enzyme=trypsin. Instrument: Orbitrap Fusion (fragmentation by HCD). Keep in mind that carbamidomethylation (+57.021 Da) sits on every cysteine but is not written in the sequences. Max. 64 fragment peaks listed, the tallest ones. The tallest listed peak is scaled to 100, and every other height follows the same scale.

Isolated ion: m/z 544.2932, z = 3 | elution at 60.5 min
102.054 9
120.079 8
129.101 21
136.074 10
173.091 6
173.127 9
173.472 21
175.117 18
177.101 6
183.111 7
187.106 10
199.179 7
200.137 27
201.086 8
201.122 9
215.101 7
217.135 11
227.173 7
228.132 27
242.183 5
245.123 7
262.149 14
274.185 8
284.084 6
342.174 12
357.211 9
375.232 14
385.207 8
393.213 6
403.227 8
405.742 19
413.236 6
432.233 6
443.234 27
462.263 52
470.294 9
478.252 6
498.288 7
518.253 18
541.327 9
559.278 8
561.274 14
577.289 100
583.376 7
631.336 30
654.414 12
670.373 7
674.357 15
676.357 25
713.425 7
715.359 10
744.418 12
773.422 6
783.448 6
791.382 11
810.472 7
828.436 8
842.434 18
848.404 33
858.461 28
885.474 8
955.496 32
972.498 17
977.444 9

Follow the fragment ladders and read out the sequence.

A neutral mass of 1629.858 Da follows from the precursor at m/z 544.2932 with charge 3+.

Here is the y series, read from the C-terminus and starting from water plus a proton (19.018):
y1 175.117: +156.099 = R
y2 262.149: +87.032 = S
y3 375.232: +113.083 = L/I
y4 462.263: +87.031 = S
y5 577.289: +115.026 = D
y6 676.357: +99.068 = V
y7 791.382: +115.025 = D
y8 848.404: +57.022 = G
y9 977.444: +129.040 = E
What is left from the last y ion to MH+: 653.42 = unidentified residues

b series | from N-terminus | start H+ (1.007):
b2 242.183: +241.176 = maybe K + L/I; order not shown
b3 357.211: +115.028 = D
b4 470.294: +113.083 = L/I
b5 583.376: +113.082 = L/I
b6 654.414: +71.038 = A
b7 783.448: +129.034 = E
b9 955.496: +172.048 = maybe D + G; order not shown

What the steps support is [241.176]DLLAEGDVDSLSR; they leave the rest open. L = Leu or Ile.

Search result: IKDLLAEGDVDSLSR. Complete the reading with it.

The gap of 241.176 is IK, calculated 241.179.
Peptide mass: 1629.857 Da (calculated).

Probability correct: 99%
Ions assigned:
- imm. E, 102.054
- int. AE-CO, 173.091
- int. SL-CO, 173.127
- y1, 175.117
- int. SL-H2O, 183.111
- int. DV-CO, 187.106
- int. LL-CO, 199.179
- int. AE, 201.086
- int. SL, 201.122
- int. DV, 215.101
- int. LL, 227.173
- b2, 242.183
- y2-NH3, 245.123
- y2, 262.149
- b3, 357.211
- y3, 375.232
- int. DLLA, 413.236
- y4, 462.263
- b4, 470.294
- b9^2+, 478.252
- y5-H2O, 559.278
- y5, 577.289
- b5, 583.376
- b6, 654.414
- y6, 676.357
- b7, 783.448
- y7, 791.382
- y8, 848.404
- b9, 955.496
- y9, 977.444
Probably mixed in: INNLLDEVR, 2+, precursor 543.30. Ions: b2 228.132, y2 274.185, b3 342.174, y3 403.227, y4 518.253, y5 631.336, y6 744.418, y7 858.461, y8 972.498